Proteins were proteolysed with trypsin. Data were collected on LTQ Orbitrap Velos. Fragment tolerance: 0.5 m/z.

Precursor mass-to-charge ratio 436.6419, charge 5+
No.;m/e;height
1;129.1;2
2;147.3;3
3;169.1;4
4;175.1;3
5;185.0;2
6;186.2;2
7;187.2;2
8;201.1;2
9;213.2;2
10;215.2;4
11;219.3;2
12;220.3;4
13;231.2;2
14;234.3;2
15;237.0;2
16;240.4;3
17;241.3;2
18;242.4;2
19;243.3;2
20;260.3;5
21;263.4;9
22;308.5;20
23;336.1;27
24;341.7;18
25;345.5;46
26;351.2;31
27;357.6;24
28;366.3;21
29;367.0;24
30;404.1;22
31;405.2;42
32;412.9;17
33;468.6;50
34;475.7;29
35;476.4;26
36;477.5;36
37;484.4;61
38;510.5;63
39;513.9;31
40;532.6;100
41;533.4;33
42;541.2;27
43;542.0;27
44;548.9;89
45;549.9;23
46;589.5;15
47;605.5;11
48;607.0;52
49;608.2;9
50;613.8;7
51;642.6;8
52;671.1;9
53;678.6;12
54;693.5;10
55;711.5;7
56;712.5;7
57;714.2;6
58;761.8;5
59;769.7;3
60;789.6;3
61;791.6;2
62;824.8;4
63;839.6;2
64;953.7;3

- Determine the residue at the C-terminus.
  Lysine (K).

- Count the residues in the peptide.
  It contains 19 residues.

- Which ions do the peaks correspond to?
  y1: 147.3
y4^2: 263.4
y6: 711.5
y7^2: 412.9
y8^2: 477.5
y10^2: 607.0
y10^3: 405.2
y11^2: 642.6
b10^3: 367.0
b11^2: 613.8
y1-18: 129.1
y6-18: 693.5
y14-18^2: 839.6
b2-17: 169.1
b9-18^2 or b9-17^2: 475.7
b9^2 or b5: 484.4
b12^2 or b18^3: 678.6

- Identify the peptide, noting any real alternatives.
  KGQGLKHFAMQELSVHLQK - 0.99

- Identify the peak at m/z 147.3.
  m/z 147.3 is due to y1, that is, the last residue (K), charge 1+.

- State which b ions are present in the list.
  b10 and b11.

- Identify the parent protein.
  Marker of proliferation Ki-67 (MKI67, A0A8V0XI12), residues 697 to 715.